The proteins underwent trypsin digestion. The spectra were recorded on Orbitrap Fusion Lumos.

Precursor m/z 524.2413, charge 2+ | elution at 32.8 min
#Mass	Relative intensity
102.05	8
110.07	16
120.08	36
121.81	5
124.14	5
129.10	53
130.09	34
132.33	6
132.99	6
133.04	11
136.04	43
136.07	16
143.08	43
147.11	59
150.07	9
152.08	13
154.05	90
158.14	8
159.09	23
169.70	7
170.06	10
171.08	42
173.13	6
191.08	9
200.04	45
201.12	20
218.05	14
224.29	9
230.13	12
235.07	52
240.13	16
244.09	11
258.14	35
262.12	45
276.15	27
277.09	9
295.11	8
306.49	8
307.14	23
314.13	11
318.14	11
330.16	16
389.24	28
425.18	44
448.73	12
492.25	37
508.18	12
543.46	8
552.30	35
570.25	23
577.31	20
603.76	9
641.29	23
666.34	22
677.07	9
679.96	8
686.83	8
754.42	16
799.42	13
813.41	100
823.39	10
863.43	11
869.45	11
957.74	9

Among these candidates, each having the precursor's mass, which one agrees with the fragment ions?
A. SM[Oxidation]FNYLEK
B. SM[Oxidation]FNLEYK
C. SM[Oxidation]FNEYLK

Which one? A, SM[Oxidation]FNYLEK. b and y ions with a match: 7 for A, 5 for B and 5 for C.

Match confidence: 99%
Fragment matches:
y6+ 813.41
y1+ 147.11
y1-H2O+ 129.10
b2+ 235.07
int(FNY) 425.18
b2-CH4SO+ 171.08
parent-CH4SO++ 492.25
Imm-F 120.08
y2-H2O+ 258.14
y4+ 552.30
y1-NH3+ 130.09
y3+ 389.24
y2+ 276.15
y5+ 666.34
Imm-Y 136.07
b3-CH4SO+ 318.14
Imm-E 102.05